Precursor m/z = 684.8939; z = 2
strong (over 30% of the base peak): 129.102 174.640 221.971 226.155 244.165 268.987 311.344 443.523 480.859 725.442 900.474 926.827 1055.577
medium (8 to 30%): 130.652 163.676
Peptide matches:
1. KGKPSSDTVPKPK [0.90]
Mods: none | Chemical formula: C60H105N17O19 | Mass error: -2.9 ppm | Bonds covered: 3 of 12 | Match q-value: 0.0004 | Protein: DNA topoisomerase 2-beta (TOP2B, Q02880) | Residues: 1496-1508
Fragment ions: y2 = 244.165, y10 = 1055.577, b9 = 900.474, y1-H2O = 129.102, y2-H2O = 226.155

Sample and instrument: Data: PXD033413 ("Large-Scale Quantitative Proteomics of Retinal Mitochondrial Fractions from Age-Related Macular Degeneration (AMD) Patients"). Taxonomy: Homo sapiens. Conditions of this sample: material: retinal pigment epithelium, organelle-enriched fraction; clinical group: early AMD (Minnesota Grading System stage 2). The digestion used trypsin. Instrument for these spectra: Orbitrap Fusion Lumos.